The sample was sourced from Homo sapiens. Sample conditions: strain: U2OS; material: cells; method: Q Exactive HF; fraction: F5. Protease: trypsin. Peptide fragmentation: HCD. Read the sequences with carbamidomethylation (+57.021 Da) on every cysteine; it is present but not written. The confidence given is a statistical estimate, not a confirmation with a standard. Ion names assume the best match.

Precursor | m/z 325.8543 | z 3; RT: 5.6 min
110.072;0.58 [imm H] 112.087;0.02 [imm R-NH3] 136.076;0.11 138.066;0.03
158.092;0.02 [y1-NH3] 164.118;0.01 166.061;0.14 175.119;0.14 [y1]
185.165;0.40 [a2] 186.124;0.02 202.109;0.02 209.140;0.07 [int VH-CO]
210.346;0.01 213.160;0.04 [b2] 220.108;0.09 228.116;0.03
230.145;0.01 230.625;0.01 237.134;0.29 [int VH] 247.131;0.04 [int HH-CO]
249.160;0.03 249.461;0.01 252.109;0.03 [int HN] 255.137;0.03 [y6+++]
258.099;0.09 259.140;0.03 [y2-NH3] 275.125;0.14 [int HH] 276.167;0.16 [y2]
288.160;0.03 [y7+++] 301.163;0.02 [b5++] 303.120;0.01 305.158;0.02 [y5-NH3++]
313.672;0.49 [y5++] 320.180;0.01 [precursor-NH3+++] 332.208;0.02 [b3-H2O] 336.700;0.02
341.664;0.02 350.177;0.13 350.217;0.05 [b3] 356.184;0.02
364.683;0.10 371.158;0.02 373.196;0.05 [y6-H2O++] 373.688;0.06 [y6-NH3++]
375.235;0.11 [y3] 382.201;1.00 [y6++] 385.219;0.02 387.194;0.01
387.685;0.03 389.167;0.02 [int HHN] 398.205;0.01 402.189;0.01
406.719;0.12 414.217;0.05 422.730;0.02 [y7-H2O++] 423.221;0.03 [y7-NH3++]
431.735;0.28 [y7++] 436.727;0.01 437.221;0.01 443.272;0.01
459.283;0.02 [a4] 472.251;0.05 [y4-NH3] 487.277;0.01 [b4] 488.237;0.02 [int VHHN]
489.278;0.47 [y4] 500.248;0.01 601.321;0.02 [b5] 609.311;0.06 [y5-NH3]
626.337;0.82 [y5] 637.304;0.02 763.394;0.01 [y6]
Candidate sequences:
1. LVHHNVTR [99%]
Mods: none | Formula: C42H70N16O11 | Matched intensity: 82% | Backbone bonds with an ion: 7 of 7 | Taxon: Homo sapiens | Order not shown by the fragments: none